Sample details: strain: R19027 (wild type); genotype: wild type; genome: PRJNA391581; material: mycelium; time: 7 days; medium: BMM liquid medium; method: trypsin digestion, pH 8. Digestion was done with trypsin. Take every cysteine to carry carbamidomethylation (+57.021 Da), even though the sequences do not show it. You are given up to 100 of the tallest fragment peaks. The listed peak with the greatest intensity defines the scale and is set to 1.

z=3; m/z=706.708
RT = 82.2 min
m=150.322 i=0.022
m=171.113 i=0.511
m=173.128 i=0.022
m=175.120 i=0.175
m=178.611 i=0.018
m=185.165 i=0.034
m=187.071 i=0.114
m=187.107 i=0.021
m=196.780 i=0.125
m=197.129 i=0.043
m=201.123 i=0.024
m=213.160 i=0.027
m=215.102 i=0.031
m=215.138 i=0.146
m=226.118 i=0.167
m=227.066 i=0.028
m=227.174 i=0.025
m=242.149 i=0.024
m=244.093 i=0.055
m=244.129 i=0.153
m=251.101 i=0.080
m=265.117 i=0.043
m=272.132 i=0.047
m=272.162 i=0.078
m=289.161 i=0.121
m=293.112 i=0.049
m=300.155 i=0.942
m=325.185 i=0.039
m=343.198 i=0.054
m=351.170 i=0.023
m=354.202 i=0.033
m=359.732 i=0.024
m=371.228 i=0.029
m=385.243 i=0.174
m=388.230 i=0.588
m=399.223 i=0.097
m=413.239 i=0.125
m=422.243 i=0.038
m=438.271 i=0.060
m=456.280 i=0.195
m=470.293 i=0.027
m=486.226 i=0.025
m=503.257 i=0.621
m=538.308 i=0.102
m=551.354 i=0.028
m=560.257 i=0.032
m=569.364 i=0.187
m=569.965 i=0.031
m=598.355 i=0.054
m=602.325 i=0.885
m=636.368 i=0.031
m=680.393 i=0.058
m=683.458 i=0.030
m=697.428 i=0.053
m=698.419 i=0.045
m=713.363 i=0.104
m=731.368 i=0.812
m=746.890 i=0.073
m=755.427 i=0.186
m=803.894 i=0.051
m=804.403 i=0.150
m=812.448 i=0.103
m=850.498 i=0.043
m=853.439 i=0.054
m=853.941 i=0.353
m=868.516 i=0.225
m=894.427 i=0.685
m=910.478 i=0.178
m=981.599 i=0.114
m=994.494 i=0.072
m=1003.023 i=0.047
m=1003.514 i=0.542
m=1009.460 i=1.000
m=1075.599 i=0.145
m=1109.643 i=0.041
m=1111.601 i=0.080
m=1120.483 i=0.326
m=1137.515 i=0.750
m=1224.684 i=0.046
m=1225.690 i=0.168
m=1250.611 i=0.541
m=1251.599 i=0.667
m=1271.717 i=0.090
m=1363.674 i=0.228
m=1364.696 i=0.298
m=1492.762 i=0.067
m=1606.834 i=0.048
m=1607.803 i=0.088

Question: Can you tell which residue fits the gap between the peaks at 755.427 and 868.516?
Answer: For a gap of 113.089, the match is leucine or isoleucine (L/I), with residue mass 113.084.

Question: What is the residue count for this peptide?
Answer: 18 residues in total.

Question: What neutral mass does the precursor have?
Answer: Computed: 2117.102 Da. Method: (m/z − 1.00728) × 3.

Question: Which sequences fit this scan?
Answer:
#1 IGEIVDKLLQDYEVDVNR [99%]

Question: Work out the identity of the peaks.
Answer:
  171.113 b2
  175.120 y1
  185.165 internal IV-CO
  187.071 internal GE
  187.107 internal VD-CO
  213.160 internal IV
  215.102 internal VD
  227.174 internal LL
  242.149 internal LQ
  244.093 internal QD
  244.129 internal DK
  265.117 internal YE-CO
  272.132 y2-NH3
  272.162 a3
  289.161 y2
  293.112 internal YE
  300.155 b3
  343.198 internal VDK
  385.243 a4
  388.230 y3
  399.223 internal GEIV
  413.239 b4
  456.280 internal IVDK
  470.293 internal DKLL
  486.226 y4-NH3
  503.257 y4
  560.257 y9-H2O²⁺
  602.325 y5
  713.363 y6-H2O
  731.368 y6
  755.427 b7
  803.894 y13²⁺
  850.498 b8-H2O
  853.439 y14²⁺
  868.516 b8
  894.427 y7
  981.599 b9
  994.494 y17-NH3²⁺
  1003.023 y17²⁺
  1009.460 y8
  1109.643 b10
  1120.483 y9-NH3
  1137.515 y9
  1224.684 b11
  1250.611 y10
  1363.674 y11

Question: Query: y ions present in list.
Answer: y1, y2, y3, y4, y5, y6, y7, y8, y9, y10, y11, y13, y14 and y17.

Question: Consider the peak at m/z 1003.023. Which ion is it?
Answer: The ion y17²⁺ gives the peak at m/z 1003.023; it corresponds to the last 17 residues (GEIVDKLLQDYEVDVNR), charge 2+.

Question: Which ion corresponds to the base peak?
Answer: m/z 1009.460 is identified as y8, representing the last 8 residues (DYEVDVNR), charge 1+.

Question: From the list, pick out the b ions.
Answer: b2, b3, b4, b7, b8, b9, b10 and b11.